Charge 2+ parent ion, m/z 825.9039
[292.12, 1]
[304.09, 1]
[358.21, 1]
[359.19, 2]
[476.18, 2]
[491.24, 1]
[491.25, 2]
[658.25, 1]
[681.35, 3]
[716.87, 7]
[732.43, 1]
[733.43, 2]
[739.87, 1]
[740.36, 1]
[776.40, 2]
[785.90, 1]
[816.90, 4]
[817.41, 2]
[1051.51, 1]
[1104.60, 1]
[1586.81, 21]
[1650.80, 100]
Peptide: AM[Oxidation]AGEAEKDKLDQTK (highly likely)
Modifications: oxidation on M2 | Calculated monoisotopic mass: 1649.7931 Da | Explained intensity: 14% | Cleavages seen: 6 of 14 | Protein match: Parvulin-like PPIase (BruAb1_1919, Q57AV6) | Location: 109-123 | Measured neutral mass: 1649.793 Da | Order not fixed by the main ion series: A1-M2, G4-E5, E7-D9, K10-L11, D12-K15
Explained peaks: y3-18 = 358.21 | y3-17 = 359.19 | b5 = 476.18 | y4 = 491.25 | b7-18 = 658.25 | y12^2+ = 681.35 | y13^2+ = 716.87 | y6 = 732.43 | b8-64 = 740.36 | y9 = 1104.60

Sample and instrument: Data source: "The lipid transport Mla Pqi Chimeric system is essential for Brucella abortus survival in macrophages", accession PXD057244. Sample origin: Brucella abortus. Experimental condition: material: cell lysate; extract: Strep-tag affinity pull-down of MpcA (MagStrep XT beads). Digestion was done with trypsin. The measurements were made on timsTOF Pro.